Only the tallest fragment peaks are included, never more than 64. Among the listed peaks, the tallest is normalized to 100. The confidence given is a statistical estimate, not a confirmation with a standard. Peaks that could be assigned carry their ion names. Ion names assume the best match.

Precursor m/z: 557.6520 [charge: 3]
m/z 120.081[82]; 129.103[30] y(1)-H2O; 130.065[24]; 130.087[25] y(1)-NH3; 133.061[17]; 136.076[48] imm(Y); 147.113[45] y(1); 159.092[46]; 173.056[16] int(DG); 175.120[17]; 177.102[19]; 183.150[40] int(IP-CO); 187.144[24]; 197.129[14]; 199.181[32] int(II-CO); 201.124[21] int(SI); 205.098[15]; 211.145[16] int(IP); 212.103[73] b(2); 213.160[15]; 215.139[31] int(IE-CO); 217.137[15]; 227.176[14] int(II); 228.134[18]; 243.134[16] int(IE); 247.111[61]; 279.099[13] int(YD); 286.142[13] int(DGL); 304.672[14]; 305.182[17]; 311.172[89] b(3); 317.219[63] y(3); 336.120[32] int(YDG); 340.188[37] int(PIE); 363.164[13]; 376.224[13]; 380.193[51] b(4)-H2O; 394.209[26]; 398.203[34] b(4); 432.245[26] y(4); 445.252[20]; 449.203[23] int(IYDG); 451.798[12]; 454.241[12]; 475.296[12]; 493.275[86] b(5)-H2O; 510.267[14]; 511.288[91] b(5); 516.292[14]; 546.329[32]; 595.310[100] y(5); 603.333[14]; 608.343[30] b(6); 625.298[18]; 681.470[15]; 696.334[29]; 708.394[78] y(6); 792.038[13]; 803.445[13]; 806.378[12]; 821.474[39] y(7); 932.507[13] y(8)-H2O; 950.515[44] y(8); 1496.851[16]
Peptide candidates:
  PNVSIPIEIIYDGLK (0.99)
Elemental formula: C78H127N17O23
Theoretical neutral mass: 1669.9291 Da
Error: +3.0 ppm
Matched intensity: 65%
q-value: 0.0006
Precursor neutral mass: 1669.934 Da

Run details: enzyme=trypsin. The method of fragmentation was HCD.